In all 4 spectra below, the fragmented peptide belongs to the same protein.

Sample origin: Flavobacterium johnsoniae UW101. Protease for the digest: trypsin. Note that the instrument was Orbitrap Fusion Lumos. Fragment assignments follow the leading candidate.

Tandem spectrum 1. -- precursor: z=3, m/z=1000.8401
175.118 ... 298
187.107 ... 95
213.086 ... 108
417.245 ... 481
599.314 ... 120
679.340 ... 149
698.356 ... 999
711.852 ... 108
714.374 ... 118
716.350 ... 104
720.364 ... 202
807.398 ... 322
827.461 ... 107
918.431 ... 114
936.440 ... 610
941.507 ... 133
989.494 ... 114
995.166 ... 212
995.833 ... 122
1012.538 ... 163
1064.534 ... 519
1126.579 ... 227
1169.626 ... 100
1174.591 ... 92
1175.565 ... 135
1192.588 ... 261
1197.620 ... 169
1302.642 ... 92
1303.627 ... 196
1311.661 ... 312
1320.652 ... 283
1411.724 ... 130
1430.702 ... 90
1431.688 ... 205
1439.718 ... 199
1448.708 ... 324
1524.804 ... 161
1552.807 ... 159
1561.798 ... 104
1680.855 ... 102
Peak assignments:
936.44 y7
1064.53 y8
417.25 y3
1448.71 y11
807.40 y6
1311.66 b12
175.12 y1
1320.65 y10
1192.59 y9
1126.58 b10
995.17 prec-17(3+)
1431.69 y11-17
720.36 b13(2+)
1439.72 b13
1303.63 y10-17
1197.62 b11
1012.54 b9
1524.80 a14
1552.81 b14
679.34 y5
1175.57 y9-17
941.51 b8
1411.72 a13
599.31 b11(2+)
714.37 b6
918.43 y7-18
711.85 b13-17(2+)
827.46 b7
1561.80 y12
716.35 y11-17(2+)
1680.86 b15
1169.63 a11
187.11 b2
1174.59 y9-18
1302.64 y10-18
1430.70 y11-18
Possible sequences:
  VSLEERLNANANQLQQQKEQFDIER: 99%

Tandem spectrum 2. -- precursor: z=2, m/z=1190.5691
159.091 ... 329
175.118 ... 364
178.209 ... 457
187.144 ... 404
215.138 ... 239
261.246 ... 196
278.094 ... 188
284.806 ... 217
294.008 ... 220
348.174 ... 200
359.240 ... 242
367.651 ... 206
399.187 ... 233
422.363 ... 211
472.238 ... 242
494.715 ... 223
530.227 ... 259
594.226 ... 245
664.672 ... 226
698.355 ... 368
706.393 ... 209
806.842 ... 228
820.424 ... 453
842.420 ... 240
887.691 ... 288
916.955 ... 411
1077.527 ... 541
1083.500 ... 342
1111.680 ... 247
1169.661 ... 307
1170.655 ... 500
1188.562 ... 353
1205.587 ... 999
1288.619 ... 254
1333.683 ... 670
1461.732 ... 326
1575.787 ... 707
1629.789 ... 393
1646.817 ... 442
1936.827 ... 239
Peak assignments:
1205.59 y10
1575.79 y13
1333.68 y11
1077.53 y9
820.42 y7
1646.82 y14
916.96 y15(2+)
187.14 a2
1629.79 y14-17
175.12 y1
1188.56 y10-17
1083.50 y18(2+)
159.09 imm(W)
1461.73 y12
530.23 b5-18
359.24 y3
215.14 b2
399.19 b4-18
Possible sequences:
  TIDSMWANQKQQENAFEIAR: 99%

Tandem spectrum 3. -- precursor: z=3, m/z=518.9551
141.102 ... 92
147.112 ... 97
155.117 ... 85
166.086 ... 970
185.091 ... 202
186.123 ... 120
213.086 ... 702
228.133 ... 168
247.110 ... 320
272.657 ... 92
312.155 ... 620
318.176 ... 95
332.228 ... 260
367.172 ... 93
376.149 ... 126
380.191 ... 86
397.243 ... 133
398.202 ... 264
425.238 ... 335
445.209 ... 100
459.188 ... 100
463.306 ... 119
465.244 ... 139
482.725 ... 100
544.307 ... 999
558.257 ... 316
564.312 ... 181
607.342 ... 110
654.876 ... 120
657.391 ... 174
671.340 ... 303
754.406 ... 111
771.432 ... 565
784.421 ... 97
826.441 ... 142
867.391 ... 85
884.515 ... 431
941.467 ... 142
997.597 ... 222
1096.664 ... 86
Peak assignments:
544.31 y5
213.09 int(PD)
312.16 int(PDV)
771.43 y7
884.52 y8
425.24 int(PDVI)
247.11 b2
558.26 b5
671.34 b6
398.20 int(PDGK)
332.23 y3
997.60 y9
185.09 int(PD-28)
657.39 y6
228.13 int(IN)
654.88 y12(2+)
186.12 int(GK)
754.41 y7-17
607.34 b6-64
459.19 b4
147.11 y1
784.42 b7
272.66 y5(2+)
1096.66 y10
Possible sequences:
  VM[+15.9949]PDVIINLPDGKK: 99%

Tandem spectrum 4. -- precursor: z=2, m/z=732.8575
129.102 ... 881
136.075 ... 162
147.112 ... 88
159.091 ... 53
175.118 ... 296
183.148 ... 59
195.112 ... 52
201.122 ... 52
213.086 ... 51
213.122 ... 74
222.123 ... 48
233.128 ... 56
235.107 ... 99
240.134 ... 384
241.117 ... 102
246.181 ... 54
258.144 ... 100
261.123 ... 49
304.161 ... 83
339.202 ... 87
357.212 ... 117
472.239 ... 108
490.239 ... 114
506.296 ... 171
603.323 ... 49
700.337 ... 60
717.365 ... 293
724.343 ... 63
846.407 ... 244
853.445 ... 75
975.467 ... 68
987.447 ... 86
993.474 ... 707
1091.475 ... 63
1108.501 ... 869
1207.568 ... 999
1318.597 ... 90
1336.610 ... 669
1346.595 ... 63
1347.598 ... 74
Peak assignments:
1207.57 y9
1108.50 y8
993.47 y7
1336.61 y10
240.13 b2-18
175.12 y1
717.37 y5
846.41 y6
357.21 b3
490.24 y3
472.24 b4
241.12 b2-17
258.14 b2
1318.60 y10-18
339.20 b3-18
304.16 y2
975.47 b8
724.34 prec-17(2+)
1091.48 y8-17
700.34 y5-17
159.09 imm(W)
603.32 y4
Possible sequences:
  KEVDFENLWER: 99%

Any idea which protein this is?
DNA recombination protein RmuC (Fjoh_0068, A5FNW9).

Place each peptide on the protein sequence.
VSLEERLNANANQLQQQKEQFDIER (35-59), KEVDFENLWER (90-100), VMPDVIINLPDGKK (243-256), TIDSMWANQKQQENAFEIAR (358-377).

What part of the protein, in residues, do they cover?
Coverage 15% (70/457 residues).